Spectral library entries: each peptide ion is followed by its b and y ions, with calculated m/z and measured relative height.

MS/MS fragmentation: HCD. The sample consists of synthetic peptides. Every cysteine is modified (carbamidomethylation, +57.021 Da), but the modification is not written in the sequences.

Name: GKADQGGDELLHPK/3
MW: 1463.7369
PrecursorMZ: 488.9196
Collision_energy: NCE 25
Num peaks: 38
147.113 50 y1
186.124 400 b2
191.116 20 y3++
244.166 929 y2
247.658 60 y4++
250.627 30 b5++
257.161 50 b3
279.138 50 b6++
304.200 190 y5++
307.648 30 b7++
365.162 110 b8++
368.721 90 y6++
372.188 150 b4
381.224 420 y3
426.235 140 y7++
429.683 160 b9++
454.745 110 y8++
483.256 629 y9++
486.225 100 b10++
494.309 999 y4
500.246 100 b5
542.767 20 b11++
547.285 140 y10++
557.268 70 b6
604.799 180 y11++
607.393 609 y5
611.297 420 b12++
614.289 110 b7
640.318 859 y12++
659.823 20 b13++
729.316 360 b8
736.435 240 y6
851.462 120 y7
858.359 539 b9
908.484 80 y8
965.505 110 y9
971.443 130 b10
1084.527 130 b11

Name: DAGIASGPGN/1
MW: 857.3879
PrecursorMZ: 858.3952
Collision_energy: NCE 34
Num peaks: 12
133.061 30 y1
187.071 40 b2
190.082 60 y2
244.093 250 b3
287.135 999 y3
344.156 549 y4
357.177 120 b4
428.214 50 b5
431.188 210 y5
502.226 110 y6
515.246 10 b6
572.267 20 b7

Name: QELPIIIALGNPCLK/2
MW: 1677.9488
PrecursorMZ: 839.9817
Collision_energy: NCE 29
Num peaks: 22
147.113 50 y1
258.108 839 b2
260.197 40 y2
371.193 809 b3
420.228 10 y3
468.245 60 b4
517.280 460 y4
581.329 100 b5
631.323 120 y5
654.889 60 y12++
688.345 539 y6
694.413 120 b6
711.431 50 y13++
801.429 350 y7
807.497 40 b7
872.466 719 y8
878.535 30 b8
985.550 689 y9
1098.634 410 y10
1211.718 80 y11
1308.771 999 y12
1421.855 90 y13

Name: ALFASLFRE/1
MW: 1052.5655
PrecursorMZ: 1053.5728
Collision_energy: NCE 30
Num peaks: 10
185.128 190 b2
304.162 300 y2
332.197 629 b3
403.234 390 b4
490.266 400 b5
564.314 170 y4
603.350 390 b6
750.419 280 b7
869.452 180 y7
906.520 999 b8

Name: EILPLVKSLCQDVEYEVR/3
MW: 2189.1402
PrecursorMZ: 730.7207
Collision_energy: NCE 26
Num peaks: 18
175.119 10 y1
243.134 280 b2
274.187 30 y2
356.218 70 b3
403.230 20 y3
566.293 50 y4
599.264 20 y9++
695.336 120 y5
763.369 90 y12++
794.404 50 y6
812.904 90 y13++
869.446 60 y14++
909.431 90 y7
917.972 999 y15++
974.514 170 y16++
1037.490 30 y8
1197.521 20 y9
1397.637 20 y11

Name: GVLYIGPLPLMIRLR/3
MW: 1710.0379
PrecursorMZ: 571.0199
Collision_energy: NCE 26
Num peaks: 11
157.097 70 b2
270.181 220 b3
433.245 100 b4
449.786 10 y7++
546.329 50 b5
554.855 250 y9++
583.366 999 y10++
603.350 10 b6
639.908 769 y11++
721.439 549 y12++
777.981 200 y13++

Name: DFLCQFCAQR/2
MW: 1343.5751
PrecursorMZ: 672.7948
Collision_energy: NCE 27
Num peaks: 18
175.119 110 y1
263.103 669 b2
303.178 90 y2
374.215 160 y3
376.187 220 b3
405.190 20 y6++
485.205 310 y7++
534.245 340 y4
536.217 60 b4
541.747 250 y8++
615.281 10 y9++
664.276 60 b5
681.314 549 y5
809.372 629 y6
811.344 50 b6
969.403 999 y7
971.375 10 b7
1082.487 270 y8

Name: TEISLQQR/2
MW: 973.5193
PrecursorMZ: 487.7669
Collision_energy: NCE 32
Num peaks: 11
175.119 60 y1
231.098 679 b2
272.664 20 y4++
303.178 70 y2
344.182 20 b3
372.722 20 y6++
431.236 130 y3
544.320 200 y4
631.352 999 y5
744.436 979 y6
873.479 40 y7

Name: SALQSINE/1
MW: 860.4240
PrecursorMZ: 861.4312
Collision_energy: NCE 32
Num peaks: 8
159.076 428 b2
262.103 889 y2
272.160 999 b3
400.219 472 b4
462.219 132 y4
487.251 648 b5
590.278 187 y5
600.335 143 b6

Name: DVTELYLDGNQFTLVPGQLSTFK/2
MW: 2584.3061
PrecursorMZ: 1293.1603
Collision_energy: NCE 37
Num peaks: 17
147.113 40 y1
215.103 90 b2
294.181 60 y2
316.150 70 b3
395.229 60 y3
445.193 140 b4
482.261 200 y4
558.277 120 b5
595.345 110 y5
721.340 40 b6
723.404 30 y6
780.425 60 y7
877.478 999 y8
976.546 130 y9
1089.630 30 y10
1190.678 20 y11
1337.746 30 y12

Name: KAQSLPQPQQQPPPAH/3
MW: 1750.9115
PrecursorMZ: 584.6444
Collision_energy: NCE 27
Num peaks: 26
110.071 10 Imm-H
156.077 90 y1
259.640 180 y5++
313.187 20 b6++
324.167 80 y3
328.198 40 b3
377.216 40 b7++
387.698 20 y7++
415.230 30 b4
421.219 230 y4
425.743 40 b8++
489.772 30 b9++
500.254 430 y9++
518.272 999 y5
528.314 390 b5
553.801 80 b10++
612.810 70 y11++
617.831 90 b11++
625.367 50 b6
646.331 40 y6
753.425 619 b7
774.389 70 y7
978.537 70 b9
999.501 100 y9
1106.595 30 b10
1234.654 30 b11

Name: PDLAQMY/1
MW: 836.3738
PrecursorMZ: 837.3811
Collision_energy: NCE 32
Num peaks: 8
182.081 220 y1
213.087 909 b2
313.122 120 y2
326.171 999 b3
397.208 519 b4
441.180 50 y3
525.267 420 b5
656.307 90 b6